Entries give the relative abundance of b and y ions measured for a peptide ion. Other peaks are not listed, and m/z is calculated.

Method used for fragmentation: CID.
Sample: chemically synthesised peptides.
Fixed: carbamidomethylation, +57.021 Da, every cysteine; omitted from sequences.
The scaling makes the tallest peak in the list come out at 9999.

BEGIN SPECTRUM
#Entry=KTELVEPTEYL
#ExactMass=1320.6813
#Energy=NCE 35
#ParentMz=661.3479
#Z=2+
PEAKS
230.150 (51) b2
286.176 (83) b5 2+
295.165 (1974) y2
359.193 (95) b3
399.224 (104) b7 2+
424.208 (138) y3
472.277 (501) b4
514.269 (798) b9 2+
525.255 (137) y4
571.345 (9403) b5
595.801 (9999) b10 2+
622.308 (5942) y5
700.388 (6142) b6
751.351 (7719) y6
797.440 (153) b7
850.419 (489) y7
898.488 (629) b8
963.503 (280) y8
1027.531 (5854) b9
1092.546 (152) y9
1190.594 (867) b10
1193.594 (74) y10
END SPECTRUM

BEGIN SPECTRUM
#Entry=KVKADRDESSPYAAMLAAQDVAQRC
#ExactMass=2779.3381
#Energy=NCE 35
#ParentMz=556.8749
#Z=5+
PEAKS
168.078 (2) y2 2+
179.048 (500) y1
181.448 (63) b5 3+
214.155 (7) b4 2+
228.171 (54) b2
232.108 (110) y3 2+
233.482 (58) b6 3+
267.626 (1009) y4 2+
317.160 (388) y5 2+
335.150 (1109) y2
349.719 (30) b6 2+
356.266 (92) b3
372.860 (85) b10 3+
374.674 (222) y6 2+
405.211 (421) b11 3+
407.233 (72) b7 2+
427.303 (90) b4
438.703 (422) y7 2+
459.565 (1081) b12 3+
463.208 (3496) y3
474.222 (1819) y8 2+
515.270 (190) b9 2+
534.245 (9999) y4
550.603 (14) b15 3+
558.786 (41) b10 2+
566.282 (1444) y10 2+
607.312 (307) b11 2+
631.803 (2384) y11 2+
633.314 (1444) y5
635.656 (1570) b18 3+
667.321 (1380) y12 2+
688.844 (2397) b12 2+
698.431 (265) b6
702.840 (658) y13 2+
724.362 (2181) b13 2+
747.013 (448) y20 3+
748.341 (1244) y6
759.881 (8510) b14 2+
773.386 (501) b22 3+
784.371 (67) y14 2+
785.355 (116) y21 3+
809.034 (29) y22 3+
813.458 (44) b7
825.401 (5937) b15 2+
851.732 (23) y23 3+
868.106 (70) b24 3+
876.399 (175) y7
876.414 (175) y16 2+
881.943 (859) b16 2+
917.462 (810) b17 2+
919.930 (22) y17 2+
942.500 (49) b8
947.436 (134) y8
952.980 (577) b18 2+
984.451 (39) y18 2+
1018.473 (65) y9
1029.532 (11) b9
1074.523 (178) b20 2+
1116.564 (3) b10
1124.057 (4) b21 2+
1131.557 (6) y10
END SPECTRUM

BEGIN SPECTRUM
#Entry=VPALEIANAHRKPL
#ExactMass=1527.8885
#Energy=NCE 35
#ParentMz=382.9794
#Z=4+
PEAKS
132.102 (17) y1
179.128 (2) y3 2+
197.128 (154) b2
217.475 (4) y5 3+
229.155 (63) y2
257.179 (37) y4 2+
268.166 (284) b3
279.168 (74) y7 3+
302.847 (800) y8 3+
325.708 (118) y5 2+
340.542 (2376) y9 3+
357.250 (26) y3
361.227 (238) y6 2+
381.250 (3) b4
391.556 (3) b11 3+
418.248 (2827) y7 2+
421.251 (22) y11 3+
434.254 (19) b12 3+
444.930 (665) y12 3+
453.767 (9999) y8 2+
466.605 (59) b13 3+
477.281 (5366) y13 3+
508.780 (89) b10 2+
510.292 (9257) b5
510.309 (9257) y9 2+
513.351 (17) y4
574.830 (195) y10 2+
586.830 (1) b11 2+
623.376 (596) b6
631.372 (59) y11 2+
650.410 (11) y5
666.891 (16) y12 2+
694.413 (15) b7
699.404 (1) b13 2+
715.417 (1) y13 2+
721.447 (4) y6
808.456 (7) b8
835.490 (1) y7
879.493 (1) b9
END SPECTRUM

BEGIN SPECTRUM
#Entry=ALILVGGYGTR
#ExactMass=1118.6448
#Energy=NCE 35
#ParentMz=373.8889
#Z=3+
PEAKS
167.098 (237) y3 2+
175.119 (673) y1
185.128 (3791) b2
248.629 (2032) y4 2+
276.167 (448) y2
277.140 (1819) y5 2+
298.213 (2029) b3
305.651 (3750) y6 2+
333.188 (6664) y3
355.185 (6152) y7 2+
411.297 (4707) b4
411.727 (4707) y8 2+
468.269 (9999) y9 2+
496.251 (1695) y4
510.365 (4992) b5
524.811 (241) y10 2+
553.273 (295) y5
567.386 (2356) b6
610.294 (1036) y6
624.408 (5146) b7
709.363 (416) y7
787.471 (189) b8
END SPECTRUM

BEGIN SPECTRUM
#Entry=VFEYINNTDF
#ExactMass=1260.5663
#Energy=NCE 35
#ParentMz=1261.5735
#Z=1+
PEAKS
376.187 (498) b3
382.161 (133) y3
496.204 (257) y4
539.250 (1744) b4
610.247 (2649) y5
652.334 (4253) b5
723.331 (2402) y6
766.377 (3208) b6
880.420 (3774) b7
886.394 (3530) y7
981.468 (5180) b8
1015.437 (1927) y8
1096.495 (9999) b9
1162.505 (180) y9
END SPECTRUM

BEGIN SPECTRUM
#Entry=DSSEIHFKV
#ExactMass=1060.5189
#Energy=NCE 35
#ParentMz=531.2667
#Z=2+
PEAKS
203.066 (1446) b2
246.181 (2986) y2
265.658 (31) y4 2+
290.098 (630) b3
386.721 (491) y6 2+
393.250 (6977) y3
419.141 (2162) b4
430.237 (6982) y7 2+
472.727 (9247) b8 2+
473.753 (9999) y8 2+
643.393 (4121) y5
669.284 (6118) b6
772.435 (2258) y6
816.352 (4404) b7
859.467 (3825) y7
944.447 (1182) b8
946.499 (148) y8
END SPECTRUM

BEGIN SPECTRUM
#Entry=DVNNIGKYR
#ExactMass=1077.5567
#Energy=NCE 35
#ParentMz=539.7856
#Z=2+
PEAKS
175.119 (416) y1
215.103 (683) b2
262.153 (7) y4 2+
318.695 (22) y5 2+
329.146 (480) b3
338.182 (2529) y2
371.198 (22) b7 2+
375.716 (395) y6 2+
432.738 (7240) y7 2+
443.188 (2171) b4
466.277 (997) y3
482.272 (7416) y8 2+
523.299 (9999) y4
556.273 (1811) b5
613.294 (138) b6
636.383 (2453) y5
741.389 (45) b7
750.426 (2141) y6
864.469 (2614) y7
904.452 (526) b8
963.537 (2) y8
END SPECTRUM

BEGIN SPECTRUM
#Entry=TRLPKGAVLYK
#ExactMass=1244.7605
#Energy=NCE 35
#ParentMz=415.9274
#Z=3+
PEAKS
147.113 (1683) y1
186.124 (501) b3 2+
212.134 (42) y3 2+
234.650 (277) b4 2+
258.156 (3103) b2
261.668 (547) y4 2+
297.186 (78) y5 2+
298.698 (3288) b5 2+
310.176 (2134) y2
325.697 (383) y6 2+
327.208 (1126) b6 2+
362.727 (1782) b7 2+
371.240 (9936) b3
389.745 (444) y7 2+
423.260 (2258) y3
438.271 (596) y8 2+
468.293 (3610) b4
468.803 (3610) b9 2+
522.329 (3261) y4
550.335 (2297) b10 2+
593.366 (1369) y5
596.388 (3769) b5
650.387 (9999) y6
653.409 (248) b6
724.446 (279) b7
778.482 (276) y7
823.515 (261) b8
875.535 (27) y8
936.599 (54) b9
988.619 (15) y9
END SPECTRUM

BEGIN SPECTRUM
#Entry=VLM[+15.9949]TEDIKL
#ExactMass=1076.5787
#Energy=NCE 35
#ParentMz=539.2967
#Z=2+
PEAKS
213.160 (2307) b2
260.197 (3950) y2
309.179 (47) y5 2+
359.703 (15) y6 2+
360.195 (2224) b3
373.281 (3842) y3
433.220 (2768) y7 2+
461.243 (649) b4
473.749 (1883) b8 2+
488.308 (1295) y4
489.762 (3029) y8 2+
590.285 (941) b5
617.350 (835) y5
705.312 (3684) b6
718.398 (6415) y6
818.396 (5556) b7
865.434 (9999) y7
946.491 (1114) b8
978.518 (446) y8
END SPECTRUM

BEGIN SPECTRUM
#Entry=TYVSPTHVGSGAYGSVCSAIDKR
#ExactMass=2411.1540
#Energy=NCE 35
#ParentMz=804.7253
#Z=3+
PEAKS
265.118 (1236) b2
266.166 (170) y4 2+
303.214 (2280) y2
345.201 (182) y6 2+
364.187 (433) b3
418.241 (557) y3
425.216 (187) y7 2+
443.227 (123) b8 2+
451.219 (475) b4
474.750 (295) y8 2+
515.254 (126) b10 2+
518.266 (351) y9 2+
531.325 (303) y4
548.271 (109) b5
579.283 (377) b12 2+
602.362 (633) y5
628.309 (833) y11 2+
649.319 (220) b6
663.827 (488) y12 2+
689.325 (1254) b14 2+
689.394 (1254) y6
692.338 (247) y13 2+
732.841 (338) b15 2+
735.854 (386) y14 2+
764.365 (2724) y15 2+
782.376 (458) b16 2+
786.378 (3632) b7
813.899 (443) y16 2+
849.425 (1572) y7
862.391 (389) b17 2+
882.428 (1559) y17 2+
885.446 (882) b8
932.952 (738) y18 2+
941.425 (339) b19 2+
942.468 (372) b9
948.493 (492) y8
981.479 (8847) y19 2+
997.967 (318) b20 2+
1024.995 (9999) y20 2+
1029.500 (508) b10
1035.525 (428) y9
1055.481 (2619) b21 2+
1074.529 (8710) y21 2+
1086.521 (259) b11
1092.547 (973) y10
1119.528 (328) b22 2+
1156.060 (115) y22 2+
1157.559 (521) b12
1255.610 (196) y11
1320.622 (376) b13
1326.647 (21) y12
1377.643 (51) b14
1383.669 (31) y13
1464.675 (187) b15
1470.701 (84) y14
1527.722 (162) y15
1563.744 (133) b16
1626.790 (26) y16
1810.807 (21) b18
1994.928 (34) b20
END SPECTRUM